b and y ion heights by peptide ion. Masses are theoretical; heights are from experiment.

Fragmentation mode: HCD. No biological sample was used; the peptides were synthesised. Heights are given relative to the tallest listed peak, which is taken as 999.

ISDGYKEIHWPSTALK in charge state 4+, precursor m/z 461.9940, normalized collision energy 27
147.113 | 84 [y1]
201.123 | 40 [b2]
260.197 | 20 [y2]
308.687 | 66 [y6²⁺]
331.234 | 7 [y3]
348.510 | 6 [b9³⁺]
401.727 | 33 [y7²⁺]
410.536 | 12 [b10³⁺]
432.282 | 18 [y4]
453.732 | 9 [b8²⁺]
470.256 | 46 [y8²⁺]
510.609 | 100 [y13³⁺]
519.314 | 31 [y5]
522.261 | 55 [b9²⁺]
526.798 | 38 [y9²⁺]
548.951 | 87 [y14³⁺]
577.962 | 999 [y15³⁺]
591.319 | 26 [y10²⁺]
615.301 | 4 [b10²⁺]
616.366 | 411 [y6]
655.367 | 32 [y11²⁺]
663.828 | 4 [b11²⁺]
664.330 | 5 [b6]
736.898 | 6 [y12²⁺]
757.867 | 5 [b13²⁺]
765.409 | 52 [y13²⁺]
793.373 | 66 [b7]
793.386 | 66 [b14²⁺]
802.446 | 80 [y7]
822.923 | 11 [y14²⁺]
906.457 | 21 [b8]
939.505 | 4 [y8]
1043.516 | 7 [b9]

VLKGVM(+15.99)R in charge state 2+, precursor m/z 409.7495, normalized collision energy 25
175.119 | 72 [y1]
213.160 | 286 [b2]
303.673 | 999 [y5²⁺]
322.154 | 18 [y2]
341.255 | 15 [b3]
360.215 | 581 [y6²⁺]
398.276 | 15 [b4]
421.223 | 42 [y3]
478.244 | 728 [y4]
606.339 | 939 [y5]
644.380 | 13 [b6]
719.423 | 111 [y6]

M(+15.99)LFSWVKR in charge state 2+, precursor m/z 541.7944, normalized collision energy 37
175.119 | 400 [y1]
261.127 | 209 [b2]
294.684 | 26 [y4²⁺]
303.214 | 96 [y2]
338.200 | 35 [y5²⁺]
402.282 | 126 [y3]
408.195 | 104 [b3]
411.735 | 64 [y6²⁺]
468.277 | 13 [y7²⁺]
588.362 | 209 [y4]
675.394 | 723 [y5]
822.462 | 999 [y6]
935.546 | 159 [y7]

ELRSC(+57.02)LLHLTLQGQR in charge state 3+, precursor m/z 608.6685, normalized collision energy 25
360.199 | 80 [y3]
476.770 | 391 [y8²⁺]
488.258 | 165 [y4]
505.266 | 999 [b8²⁺]
561.808 | 451 [b9²⁺]
601.342 | 211 [y5]
612.332 | 310 [b10²⁺]
668.874 | 74 [b11²⁺]
702.389 | 720 [y6]
732.903 | 171 [b12²⁺]
759.382 | 133 [b6]
815.473 | 483 [y7]
825.443 | 48 [b14²⁺]
872.466 | 405 [b7]
952.532 | 172 [y8]

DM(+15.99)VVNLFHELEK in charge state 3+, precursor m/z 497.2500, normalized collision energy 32
147.113 | 399 [y1]
263.070 | 999 [b2]
276.155 | 109 [y2]
328.174 | 249 [y5²⁺]
362.138 | 158 [b3]
389.239 | 152 [y3]
401.708 | 150 [y6²⁺]
458.250 | 135 [y7²⁺]
515.272 | 466 [y8²⁺]
518.282 | 277 [y4]
564.806 | 762 [y9²⁺]
614.340 | 357 [y10²⁺]
655.341 | 684 [y5]
688.333 | 58 [b6]
802.409 | 527 [y6]
915.493 | 260 [y7]
1029.536 | 498 [y8]
1128.605 | 36 [y9]

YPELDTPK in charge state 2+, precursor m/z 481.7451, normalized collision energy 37
147.113 | 204 [y1]
244.166 | 999 [y2]
261.123 | 94 [b2]
345.213 | 384 [y3]
390.166 | 43 [b3]
400.213 | 760 [y7²⁺]
460.240 | 149 [y4]
503.250 | 5 [b4]
573.324 | 504 [y5]
618.277 | 26 [b5]
702.367 | 771 [y6]
799.420 | 396 [y7]

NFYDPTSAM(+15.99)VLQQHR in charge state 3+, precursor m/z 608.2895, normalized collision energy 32
175.119 | 152 [y1]
262.119 | 272 [b2]
312.178 | 152 [y2]
341.193 | 13 [y5²⁺]
390.727 | 7 [y6²⁺]
425.182 | 122 [b3]
440.236 | 177 [y3]
464.245 | 38 [y7²⁺]
499.764 | 44 [y8²⁺]
540.209 | 17 [b4]
543.280 | 129 [y9²⁺]
568.295 | 339 [y4]
593.803 | 104 [y10²⁺]
642.330 | 999 [y11²⁺]
681.379 | 363 [y5]
699.843 | 174 [y12²⁺]
780.448 | 212 [y6]
781.375 | 88 [y13²⁺]
854.909 | 9 [y14²⁺]
896.378 | 9 [b8]
927.483 | 139 [y7]
998.520 | 98 [y8]
1043.414 | 9 [b9]
1085.552 | 147 [y9]
1186.600 | 50 [y10]
1283.652 | 32 [y11]

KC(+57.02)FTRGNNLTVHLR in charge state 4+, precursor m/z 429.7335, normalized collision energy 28
175.119 | 508 [y1]
213.135 | 624 [y3²⁺]
262.669 | 123 [y4²⁺]
288.203 | 617 [y2]
313.193 | 152 [y5²⁺]
425.262 | 989 [y3]
489.732 | 999 [b8²⁺]
524.330 | 626 [y4]
529.944 | 402 [y13³⁺]
546.274 | 495 [b9²⁺]
596.798 | 252 [b10²⁺]
625.378 | 597 [y5]
646.332 | 282 [b11²⁺]